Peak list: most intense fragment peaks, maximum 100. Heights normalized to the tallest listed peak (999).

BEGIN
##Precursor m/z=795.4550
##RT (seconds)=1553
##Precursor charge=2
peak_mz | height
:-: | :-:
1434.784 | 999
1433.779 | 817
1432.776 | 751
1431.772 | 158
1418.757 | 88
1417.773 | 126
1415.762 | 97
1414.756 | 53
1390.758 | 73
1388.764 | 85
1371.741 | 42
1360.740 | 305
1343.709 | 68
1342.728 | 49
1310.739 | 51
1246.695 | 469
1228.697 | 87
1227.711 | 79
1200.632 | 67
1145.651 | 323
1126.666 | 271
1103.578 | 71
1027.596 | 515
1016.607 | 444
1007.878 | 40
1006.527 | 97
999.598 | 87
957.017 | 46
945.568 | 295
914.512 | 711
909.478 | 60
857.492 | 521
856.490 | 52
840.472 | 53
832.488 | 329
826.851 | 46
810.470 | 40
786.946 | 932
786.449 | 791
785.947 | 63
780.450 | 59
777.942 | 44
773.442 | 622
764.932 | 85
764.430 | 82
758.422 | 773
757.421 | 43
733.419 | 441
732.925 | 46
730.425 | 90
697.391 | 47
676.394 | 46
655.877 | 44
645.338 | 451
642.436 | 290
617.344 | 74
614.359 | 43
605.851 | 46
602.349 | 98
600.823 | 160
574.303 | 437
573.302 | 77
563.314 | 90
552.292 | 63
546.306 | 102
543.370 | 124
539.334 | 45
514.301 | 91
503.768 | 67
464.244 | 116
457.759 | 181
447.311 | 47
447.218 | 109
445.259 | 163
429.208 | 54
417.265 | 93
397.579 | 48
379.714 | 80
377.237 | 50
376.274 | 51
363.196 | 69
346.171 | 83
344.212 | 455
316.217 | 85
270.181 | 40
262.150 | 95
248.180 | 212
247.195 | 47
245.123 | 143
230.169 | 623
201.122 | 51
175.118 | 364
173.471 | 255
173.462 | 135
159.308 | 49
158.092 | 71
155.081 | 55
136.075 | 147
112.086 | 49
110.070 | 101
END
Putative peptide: [TMT6plex]-NTEALVGLVTTSR - 0.99
Mods: a TMT 6/10/11-plex tag on the N-terminus
Theoretical neutral mass: 1588.8987 Da
Intensity explained: 58%
Bond coverage: 12 of 12
Protein's organism: Chaetomium thermophilum
Measured neutral mass: 1588.895 Da
Peak labels: y1 175.118; y2 262.150; y3 363.196; y4 464.244; y5 563.314; y6 676.394; y7 733.419; y8 832.488; y9 945.568; y10 1016.607; y11 1145.651; y12 1246.695; b1 344.212; b2 445.259; b3 574.303; b4 645.338; b5 758.422; b6 857.492; b7 914.512; b8 1027.596; b9 1126.666; b10 1227.711; y1-NH3 158.092; y2-NH3 245.123; y3-NH3 346.171; y4-NH3 447.218; y12-H2O 1228.697; b6-NH3 840.472; b11-H2O 1310.739; a1 316.217; a2 417.265; a3 546.306; a4 617.344; a5 730.425; a8 999.598; prec-H2O++ 786.449; prec-NH3++ 786.946; VT internal 201.122; LVG internal 270.181; R-NH3 immonium 112.086; cleaved tag 230.169

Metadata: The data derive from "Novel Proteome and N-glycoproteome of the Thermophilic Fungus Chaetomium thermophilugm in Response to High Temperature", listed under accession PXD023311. Origin (species): Thermochaetoides thermophila. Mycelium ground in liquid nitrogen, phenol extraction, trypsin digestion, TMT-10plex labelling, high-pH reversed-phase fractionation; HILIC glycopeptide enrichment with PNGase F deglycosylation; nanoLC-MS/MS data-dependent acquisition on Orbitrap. Sample conditions: strain: CGMCC 3.17990; material: mycelium; medium: CCM medium; time: 3 days growth; temperature: 30, 50 and 55 °C mixed in one TMT set; fraction: 17. Digestion was done with trypsin. Instrument and fragmentation method: Q Exactive Plus, HCD.